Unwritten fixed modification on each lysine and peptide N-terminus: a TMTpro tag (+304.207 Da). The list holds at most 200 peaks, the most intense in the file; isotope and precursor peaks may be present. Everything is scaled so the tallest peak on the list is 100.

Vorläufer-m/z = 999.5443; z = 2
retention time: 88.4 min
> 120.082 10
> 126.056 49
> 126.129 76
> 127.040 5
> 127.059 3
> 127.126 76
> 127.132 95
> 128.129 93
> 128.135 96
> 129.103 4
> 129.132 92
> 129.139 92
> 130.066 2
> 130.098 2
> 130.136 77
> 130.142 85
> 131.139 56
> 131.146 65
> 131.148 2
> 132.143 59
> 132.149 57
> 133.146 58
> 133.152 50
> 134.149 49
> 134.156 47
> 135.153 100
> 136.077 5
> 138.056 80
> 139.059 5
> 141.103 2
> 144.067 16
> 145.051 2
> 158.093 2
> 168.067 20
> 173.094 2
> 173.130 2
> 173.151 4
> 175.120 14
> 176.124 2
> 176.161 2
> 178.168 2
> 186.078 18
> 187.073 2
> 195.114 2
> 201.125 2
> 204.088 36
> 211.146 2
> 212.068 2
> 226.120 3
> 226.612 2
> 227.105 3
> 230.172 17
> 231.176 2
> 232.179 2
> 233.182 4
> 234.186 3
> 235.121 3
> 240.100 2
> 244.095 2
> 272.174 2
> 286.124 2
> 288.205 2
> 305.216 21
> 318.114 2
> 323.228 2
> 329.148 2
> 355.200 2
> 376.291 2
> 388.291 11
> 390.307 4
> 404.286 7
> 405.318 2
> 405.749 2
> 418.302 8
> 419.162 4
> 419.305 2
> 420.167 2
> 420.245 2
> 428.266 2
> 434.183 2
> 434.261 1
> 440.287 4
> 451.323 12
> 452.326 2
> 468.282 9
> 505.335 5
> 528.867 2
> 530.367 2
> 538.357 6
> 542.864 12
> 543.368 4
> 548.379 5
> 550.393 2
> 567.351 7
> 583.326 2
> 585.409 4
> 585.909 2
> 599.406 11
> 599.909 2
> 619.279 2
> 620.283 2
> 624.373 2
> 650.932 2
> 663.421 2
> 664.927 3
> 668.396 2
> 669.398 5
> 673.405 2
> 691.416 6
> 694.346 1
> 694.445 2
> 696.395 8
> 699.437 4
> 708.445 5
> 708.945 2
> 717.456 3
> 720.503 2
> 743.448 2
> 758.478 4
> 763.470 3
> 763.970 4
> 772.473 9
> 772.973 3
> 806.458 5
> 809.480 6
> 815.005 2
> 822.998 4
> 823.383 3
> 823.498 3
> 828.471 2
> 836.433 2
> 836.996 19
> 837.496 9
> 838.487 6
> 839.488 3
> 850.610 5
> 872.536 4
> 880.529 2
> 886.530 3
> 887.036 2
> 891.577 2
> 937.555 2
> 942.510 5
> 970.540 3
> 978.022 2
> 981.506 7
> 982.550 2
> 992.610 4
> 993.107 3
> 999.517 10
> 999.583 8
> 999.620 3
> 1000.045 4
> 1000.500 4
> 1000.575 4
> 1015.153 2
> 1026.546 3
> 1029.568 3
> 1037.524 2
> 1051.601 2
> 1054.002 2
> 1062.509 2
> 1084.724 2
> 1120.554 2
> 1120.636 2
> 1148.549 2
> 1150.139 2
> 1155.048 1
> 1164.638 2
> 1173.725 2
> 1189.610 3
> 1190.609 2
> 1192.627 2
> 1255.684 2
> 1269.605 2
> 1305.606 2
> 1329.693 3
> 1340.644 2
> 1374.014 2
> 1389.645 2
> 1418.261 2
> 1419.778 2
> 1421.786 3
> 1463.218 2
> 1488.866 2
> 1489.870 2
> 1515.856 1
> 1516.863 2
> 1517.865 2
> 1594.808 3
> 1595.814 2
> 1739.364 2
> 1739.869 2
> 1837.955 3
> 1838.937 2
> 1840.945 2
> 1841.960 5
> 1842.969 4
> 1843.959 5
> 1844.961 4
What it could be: {"VYEIYGYHMSK": "90%"}
Monoisotopic mass: 1997.0578 Da; Error: +8.1 ppm; Intensity explained: 67%; Cleavages seen: 10 of 10; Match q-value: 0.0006; Neutral mass: 1997.074 Da
Interpreted peaks:
| m/z | ion |
|---|---|
| 126.129 | tag reporter |
| 127.126 | tag reporter |
| 127.132 | tag reporter |
| 128.129 | tag reporter |
| 128.135 | tag reporter |
| 129.132 | tag reporter |
| 129.139 | tag reporter |
| 130.136 | tag reporter |
| 130.142 | tag reporter |
| 131.139 | tag reporter |
| 131.146 | tag reporter |
| 131.148 | tag reporter |
| 132.143 | tag reporter |
| 132.149 | tag reporter |
| 133.146 | tag reporter |
| 133.152 | tag reporter |
| 134.149 | tag reporter |
| 134.156 | tag reporter |
| 135.153 | tag reporter |
| 136.077 | imm(Y) |
| 305.216 | intact tag |
| 376.291 | a1 |
| 404.286 | b1 |
| 451.323 | y1 |
| 452.326 | y1 iso1 |
| 538.357 | y2 |
| 567.351 | b2 |
| 668.396 | a3 |
| 669.398 | y3 |
| 696.395 | b3 |
| 806.458 | y4 |
| 809.480 | b4 |
| 1026.546 | y6 |
| 1029.568 | b6 |
| 1164.638 | a7 |
| 1189.610 | y7 |
| 1190.609 | y7 iso1 |
| 1192.627 | b7 |
| 1329.693 | b8 |
| 1594.808 | y10 |
| 1595.814 | y10 iso1 |

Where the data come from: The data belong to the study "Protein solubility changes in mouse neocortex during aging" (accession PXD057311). Sample source (organism): Mus musculus. Neocortex tissue fractions run on short gels, in-gel trypsin digestion, TMT 18-plex labelling, pooling, basic pH reverse phase fractionation, nano C18 LC-MS/MS (90 min gradient) in data-dependent HCD mode on an Orbitrap. Recorded for this sample: run type: fraction series; material: neocortex; fraction: basic pH fraction 20. For digestion, trypsin was used. Spectra were acquired by HCD fragmentation; the instrument was Orbitrap Exploris 480.